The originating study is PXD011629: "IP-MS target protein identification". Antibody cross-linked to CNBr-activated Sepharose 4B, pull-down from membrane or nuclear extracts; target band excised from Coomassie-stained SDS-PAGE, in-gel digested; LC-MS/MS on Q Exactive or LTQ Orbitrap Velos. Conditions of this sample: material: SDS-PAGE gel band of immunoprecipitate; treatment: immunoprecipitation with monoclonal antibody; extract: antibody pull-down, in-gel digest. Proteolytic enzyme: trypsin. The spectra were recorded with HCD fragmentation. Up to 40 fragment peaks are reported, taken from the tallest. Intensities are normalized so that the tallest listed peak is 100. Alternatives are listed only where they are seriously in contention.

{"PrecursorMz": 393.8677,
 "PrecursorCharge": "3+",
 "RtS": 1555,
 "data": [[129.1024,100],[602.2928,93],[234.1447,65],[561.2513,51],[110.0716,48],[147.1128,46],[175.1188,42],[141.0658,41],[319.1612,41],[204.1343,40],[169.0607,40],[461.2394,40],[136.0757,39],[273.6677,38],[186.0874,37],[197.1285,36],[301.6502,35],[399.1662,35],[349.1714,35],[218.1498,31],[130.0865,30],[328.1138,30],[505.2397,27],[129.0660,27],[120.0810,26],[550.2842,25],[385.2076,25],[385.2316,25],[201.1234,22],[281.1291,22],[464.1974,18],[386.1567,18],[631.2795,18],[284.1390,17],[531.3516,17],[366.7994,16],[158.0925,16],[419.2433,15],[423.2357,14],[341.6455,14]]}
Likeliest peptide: YKDLVPDN[Deamidated]SK
Probability correct: 99%
Elemental formula: C52H82N12O19 | Monoisotopic mass: 1178.5819 Da | Precursor mass error: -0.5 ppm | Intensity explained: 32% | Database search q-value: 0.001 | From protein: RNA transcription, translation and transport factor protein (RTRAF, Q9Y224) | Position in protein: 99-108 | Measured neutral mass: 1178.581 Da | Stretches of unproven order: Y1-V5
Marked peaks:
- y1-H2O, 129.1024
- y1-NH3, 130.0865
- immonium Y, 136.0757
- y1, 147.1128
- y2, 234.1447
- y5++, 281.1291
- int. PDN[Deamidated], 328.1138
- y3, 349.1714
- y4, 464.1974
- y5, 561.2513